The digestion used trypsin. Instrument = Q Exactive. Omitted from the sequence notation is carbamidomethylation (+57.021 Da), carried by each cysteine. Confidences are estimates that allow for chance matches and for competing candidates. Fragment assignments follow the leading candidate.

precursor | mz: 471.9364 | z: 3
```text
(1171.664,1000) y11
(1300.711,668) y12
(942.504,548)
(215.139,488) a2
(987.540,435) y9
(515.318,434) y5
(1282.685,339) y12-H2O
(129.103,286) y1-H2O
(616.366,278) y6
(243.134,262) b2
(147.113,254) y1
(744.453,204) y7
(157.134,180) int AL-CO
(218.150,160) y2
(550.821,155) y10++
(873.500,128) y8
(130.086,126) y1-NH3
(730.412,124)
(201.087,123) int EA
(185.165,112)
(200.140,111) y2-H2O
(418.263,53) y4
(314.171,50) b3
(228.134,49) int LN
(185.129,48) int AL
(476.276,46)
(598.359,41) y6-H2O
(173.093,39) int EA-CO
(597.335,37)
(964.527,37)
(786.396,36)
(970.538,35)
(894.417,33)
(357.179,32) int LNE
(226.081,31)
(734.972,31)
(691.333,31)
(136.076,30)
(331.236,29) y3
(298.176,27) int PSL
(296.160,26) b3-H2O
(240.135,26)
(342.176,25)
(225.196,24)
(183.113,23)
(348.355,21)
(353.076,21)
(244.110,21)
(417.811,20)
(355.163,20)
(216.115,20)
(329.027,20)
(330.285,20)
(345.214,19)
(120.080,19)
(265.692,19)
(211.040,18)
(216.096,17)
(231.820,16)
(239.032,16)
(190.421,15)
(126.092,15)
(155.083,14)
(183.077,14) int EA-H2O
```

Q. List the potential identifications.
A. IEALNEKTPSLAK (confident, 99%)

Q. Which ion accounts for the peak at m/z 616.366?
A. The peak at m/z 616.366 is y6: the last 6 residues (TPSLAK), charge 1+.

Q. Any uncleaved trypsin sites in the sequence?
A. 1 in total, after K7.

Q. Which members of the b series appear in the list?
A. b2 and b3.

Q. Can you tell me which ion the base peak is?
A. Ion: y11. m/z: 1171.664. Corresponds to the last 11 residues (ALNEKTPSLAK), charge 1+.